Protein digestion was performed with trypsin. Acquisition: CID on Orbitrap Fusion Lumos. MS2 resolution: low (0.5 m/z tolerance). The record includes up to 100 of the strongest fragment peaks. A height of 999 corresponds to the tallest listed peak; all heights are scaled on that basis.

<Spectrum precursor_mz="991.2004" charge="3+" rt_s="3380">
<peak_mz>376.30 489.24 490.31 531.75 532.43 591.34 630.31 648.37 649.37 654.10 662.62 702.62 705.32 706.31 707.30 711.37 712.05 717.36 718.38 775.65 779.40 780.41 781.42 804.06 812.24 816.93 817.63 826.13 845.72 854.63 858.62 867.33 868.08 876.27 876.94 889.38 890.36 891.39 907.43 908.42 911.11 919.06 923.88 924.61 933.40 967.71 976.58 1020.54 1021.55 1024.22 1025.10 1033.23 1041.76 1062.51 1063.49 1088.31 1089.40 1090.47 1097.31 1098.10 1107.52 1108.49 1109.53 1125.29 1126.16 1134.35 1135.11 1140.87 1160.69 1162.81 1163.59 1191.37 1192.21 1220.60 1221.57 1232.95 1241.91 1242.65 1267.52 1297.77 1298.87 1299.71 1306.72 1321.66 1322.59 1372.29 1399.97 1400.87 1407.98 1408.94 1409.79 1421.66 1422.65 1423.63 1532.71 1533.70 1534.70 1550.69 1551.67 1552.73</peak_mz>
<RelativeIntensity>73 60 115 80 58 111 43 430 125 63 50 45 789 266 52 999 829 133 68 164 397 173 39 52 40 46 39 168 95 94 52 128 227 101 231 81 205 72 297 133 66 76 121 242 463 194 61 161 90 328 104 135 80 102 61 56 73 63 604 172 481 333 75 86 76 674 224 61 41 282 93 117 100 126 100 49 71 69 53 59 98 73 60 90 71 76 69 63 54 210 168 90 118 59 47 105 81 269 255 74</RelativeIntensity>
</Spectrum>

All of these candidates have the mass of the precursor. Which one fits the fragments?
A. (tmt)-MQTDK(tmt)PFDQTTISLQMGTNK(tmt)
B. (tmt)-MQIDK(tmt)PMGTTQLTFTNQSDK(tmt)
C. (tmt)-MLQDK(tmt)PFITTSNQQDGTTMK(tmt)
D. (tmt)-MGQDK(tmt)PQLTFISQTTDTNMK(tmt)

A fits best. Matched b and y ions: 33 for A, 8 for B, 6 for C and 4 for D.

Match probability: 99%
Peak labels: 376.30 y1, 489.24 b2, 490.31 y2, 531.75 b5++, 591.34 y3, 630.31 y4-H2O, 648.37 y4, 649.37 y4 M+1, 705.32 b4, 706.31 b4 M+1, 711.37 b8++, 712.05 y11++, 775.65 b9++ or y12++, 779.40 y5, 780.41 y5 M+1, 816.93 b10-H2O++, 826.13 b10++, 876.94 b11++, 889.38 y6-H2O, 907.43 y6, 908.42 y6 M+1, 933.40 b12++, 967.71 b13-H2O++, 976.58 b13++, 1020.54 y7, 1021.55 y7 M+1, 1024.22 b14-H2O++, 1033.23 b14++, 1062.51 b5, 1063.49 b5 M+1, 1097.31 b15++, 1107.52 y8, 1108.49 y8 M+1, 1134.35 y16++, 1162.81 b16++, 1191.37 b17++ or y17++, 1220.60 y9, 1221.57 y9 M+1, 1298.87 b19++, 1306.72 b7, 1321.66 y10, 1322.59 y10 M+1, 1421.66 b8, 1422.65 y11, 1423.63 y11 M+1, 1550.69 y12, 1551.67 y12 M+1